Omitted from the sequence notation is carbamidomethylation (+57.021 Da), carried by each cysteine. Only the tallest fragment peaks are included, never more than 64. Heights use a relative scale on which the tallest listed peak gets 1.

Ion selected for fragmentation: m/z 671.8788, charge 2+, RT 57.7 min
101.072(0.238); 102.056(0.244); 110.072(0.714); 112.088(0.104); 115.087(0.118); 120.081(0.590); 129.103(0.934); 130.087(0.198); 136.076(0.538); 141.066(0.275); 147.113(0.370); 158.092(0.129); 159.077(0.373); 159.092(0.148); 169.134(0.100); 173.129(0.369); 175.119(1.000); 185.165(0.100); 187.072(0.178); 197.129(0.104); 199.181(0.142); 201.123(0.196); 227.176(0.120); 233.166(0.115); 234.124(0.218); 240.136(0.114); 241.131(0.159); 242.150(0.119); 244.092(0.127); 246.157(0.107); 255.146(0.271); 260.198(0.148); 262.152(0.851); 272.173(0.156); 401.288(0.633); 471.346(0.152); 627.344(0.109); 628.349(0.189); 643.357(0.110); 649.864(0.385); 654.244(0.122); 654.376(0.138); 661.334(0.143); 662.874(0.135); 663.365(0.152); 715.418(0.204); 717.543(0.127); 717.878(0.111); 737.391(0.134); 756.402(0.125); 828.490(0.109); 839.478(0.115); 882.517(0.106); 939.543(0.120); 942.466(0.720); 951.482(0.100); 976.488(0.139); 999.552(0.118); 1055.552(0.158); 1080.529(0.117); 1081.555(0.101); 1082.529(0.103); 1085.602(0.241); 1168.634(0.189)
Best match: TREQLQADLLR
Match confidence: secure, 99%
Also possible: n/a
Modifications: none; Matched intensity: 31%; Cleavages seen: 7 of 10; Protein match: Janus kinase and microtubule-interacting protein 1 (JAKMIP1, Q96N16); Species: Homo sapiens; Order not shown by the fragments: T1-R2, E3-Q4, A7-D8
Fragment ions:
101.072(0.238) "imm. Q"; 102.056(0.244) "imm. E"; 110.072(0.714) "none"; 112.088(0.104) "imm. R-NH3"; 115.087(0.118) "none"; 120.081(0.590) "none"; 129.103(0.934) "none"; 130.087(0.198) "none"; 136.076(0.538) "none"; 141.066(0.275) "none"; 147.113(0.370) "none"; 158.092(0.129) "y1-NH3"; 159.077(0.373) "none"; 159.092(0.148) "none"; 169.134(0.100) "none"; 173.129(0.369) "none"; 175.119(1.000) "y1"; 185.165(0.100) "none"; 187.072(0.178) "none"; 197.129(0.104) "none"; 199.181(0.142) "none"; 201.123(0.196) "none"; 227.176(0.120) "none"; 233.166(0.115) "none"; 234.124(0.218) "none"; 240.136(0.114) "none"; 241.131(0.159) "b2-NH3"; 242.150(0.119) "none"; 244.092(0.127) "none"; 246.157(0.107) "none"; 255.146(0.271) "none"; 260.198(0.148) "none"; 262.152(0.851) "none"; 272.173(0.156) "none"; 401.288(0.633) "y3"; 471.346(0.152) "none"; 627.344(0.109) "none"; 628.349(0.189) "b5"; 643.357(0.110) "none"; 649.864(0.385) "none"; 654.244(0.122) "none"; 654.376(0.138) "none"; 661.334(0.143) "none"; 662.874(0.135) "precursor-H2O++"; 663.365(0.152) "precursor-NH3++"; 715.418(0.204) "y6"; 717.543(0.127) "none"; 717.878(0.111) "none"; 737.391(0.134) "none"; 756.402(0.125) "b6"; 828.490(0.109) "y7"; 839.478(0.115) "none"; 882.517(0.106) "none"; 939.543(0.120) "none"; 942.466(0.720) "b8"; 951.482(0.100) "none"; 976.488(0.139) "none"; 999.552(0.118) "none"; 1055.552(0.158) "b9"; 1080.529(0.117) "none"; 1081.555(0.101) "none"; 1082.529(0.103) "none"; 1085.602(0.241) "y9"; 1168.634(0.189) "b10"

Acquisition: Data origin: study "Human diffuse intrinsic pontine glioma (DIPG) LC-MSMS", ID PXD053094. Organism of origin: Homo sapiens. Whole-cell lysates of DIPG cells immunoprecipitated with anti-Flag affinity gel, eluates run on SDS-PAGE, Coomassie-stained bands excised, in-gel digested and analysed by LC-MS/MS on a Q Exactive HF; database search against human UniProt at 1% FDR. Experimental condition: material: anti-Flag immunoprecipitate from whole-cell lysate; extract: Flag affinity pull-down, SDS-PAGE gel bands. The proteins were cleaved with trypsin. Run on Q Exactive HF, fragmented with HCD.